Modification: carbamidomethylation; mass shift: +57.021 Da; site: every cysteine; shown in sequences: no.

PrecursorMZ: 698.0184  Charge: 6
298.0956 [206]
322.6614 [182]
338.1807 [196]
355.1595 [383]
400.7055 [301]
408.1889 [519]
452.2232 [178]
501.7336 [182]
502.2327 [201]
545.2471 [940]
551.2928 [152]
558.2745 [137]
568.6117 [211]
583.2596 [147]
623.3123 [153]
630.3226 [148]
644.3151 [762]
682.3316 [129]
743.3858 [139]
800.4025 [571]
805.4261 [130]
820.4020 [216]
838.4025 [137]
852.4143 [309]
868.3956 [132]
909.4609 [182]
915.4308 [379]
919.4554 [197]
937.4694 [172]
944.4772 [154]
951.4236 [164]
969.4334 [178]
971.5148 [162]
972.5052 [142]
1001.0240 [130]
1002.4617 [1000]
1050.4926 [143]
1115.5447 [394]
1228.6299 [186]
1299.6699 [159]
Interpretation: MNTVHVGETVPEQFKLDLKAEQEM(+15.99)LALLSDGVVHCTK, highly likely
PTMs: oxidation on M24 | Monoisotopic mass: 4182.0799 Da | Precursor error: -3.2 ppm | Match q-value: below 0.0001 | Measured neutral mass: 4182.067 Da
Annotated peaks: {"internal HC": 298.0956, "y5++": 322.6614, "internal TVH": 338.1807, "internal PEQ": 355.1595, "y7++": 400.7055, "y3": 408.1889, "internal NTVH": 452.2232, "y9++": 501.7336, "y9++ M+1": 502.2327, "y4": 545.2471, "y10++": 558.2745, "b5": 583.2596, "internal PEQFK": 630.3226, "y5": 644.3151, "b6": 682.3316, "y6": 743.3858, "y7": 800.4025, "b8": 868.3956, "y8": 915.4308, "b9-H2O": 951.4236, "b9": 969.4334, "y9": 1002.4617, "b10-H2O": 1050.4926, "y10": 1115.5447, "y11": 1228.6299, "y12": 1299.6699}

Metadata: Taxon: Nitrospira moscoviensis. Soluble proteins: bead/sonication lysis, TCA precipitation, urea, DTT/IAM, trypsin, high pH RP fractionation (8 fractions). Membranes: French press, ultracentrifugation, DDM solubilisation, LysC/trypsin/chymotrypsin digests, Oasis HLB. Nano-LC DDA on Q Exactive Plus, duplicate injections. The sample: run type: fraction series; strain: M-1; genome: NZ_CP011801.1; material: cells; medium: NOB mineral salts medium with nitrite; setting: membrane bioreactor, steady state; extract: soluble protein fraction, high pH reversed-phase fractionated; fraction: high pH fraction 6. The digest was prepared with trypsin.